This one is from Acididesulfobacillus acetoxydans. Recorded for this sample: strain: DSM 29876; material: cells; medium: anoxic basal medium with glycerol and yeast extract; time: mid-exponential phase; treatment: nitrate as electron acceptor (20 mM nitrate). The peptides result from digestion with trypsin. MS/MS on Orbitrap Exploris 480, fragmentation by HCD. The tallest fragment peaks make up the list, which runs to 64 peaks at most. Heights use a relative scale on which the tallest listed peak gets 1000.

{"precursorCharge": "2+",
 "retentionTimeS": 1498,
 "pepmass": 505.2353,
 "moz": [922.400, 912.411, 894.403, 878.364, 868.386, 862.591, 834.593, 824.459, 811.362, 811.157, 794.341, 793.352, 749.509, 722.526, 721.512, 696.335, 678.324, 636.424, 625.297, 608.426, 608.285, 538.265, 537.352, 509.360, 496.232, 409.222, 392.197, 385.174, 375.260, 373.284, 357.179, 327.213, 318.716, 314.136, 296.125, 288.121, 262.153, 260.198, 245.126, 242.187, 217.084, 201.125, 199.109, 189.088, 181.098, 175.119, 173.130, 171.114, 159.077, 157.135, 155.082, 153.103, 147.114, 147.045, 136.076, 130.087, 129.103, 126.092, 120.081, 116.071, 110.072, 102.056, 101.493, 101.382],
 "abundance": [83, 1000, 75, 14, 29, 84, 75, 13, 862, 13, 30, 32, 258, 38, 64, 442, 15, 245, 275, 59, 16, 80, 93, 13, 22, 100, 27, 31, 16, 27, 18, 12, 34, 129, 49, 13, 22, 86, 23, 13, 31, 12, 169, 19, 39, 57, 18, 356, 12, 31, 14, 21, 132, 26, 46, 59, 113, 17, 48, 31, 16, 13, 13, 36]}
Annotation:
y1 +R 175.119
y2 +S 262.153
y3 +F 409.222
y4 +E 538.265
y5 +S 625.297
y6 +A 696.335
y7 +D 811.362
y8 +T 912.411
b2 +PT 199.109
b3 +D 314.136
b4 +A 385.174
y2-NH3 245.126
y3-NH3 392.197
y6-H2O 678.324
y7-H2O 793.352
y7-NH3 794.341
y8-H2O 894.403
b2-H2O 181.098
b3-H2O 296.125
a2 171.114
a4 357.179
parent-H2O^2 496.232
int AS 159.077
int TD-CO 189.088
int TD 217.084
int TDA 288.121
E immonium 102.056
F immonium 120.081
Sequence: PTDASEFSR
Confidence in the match: 99%
Elemental formula: C42H64N12O17; Error: +4.8 ppm; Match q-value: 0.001; Organism: Acididesulfobacillus acetoxydans; Stretches of unproven order: none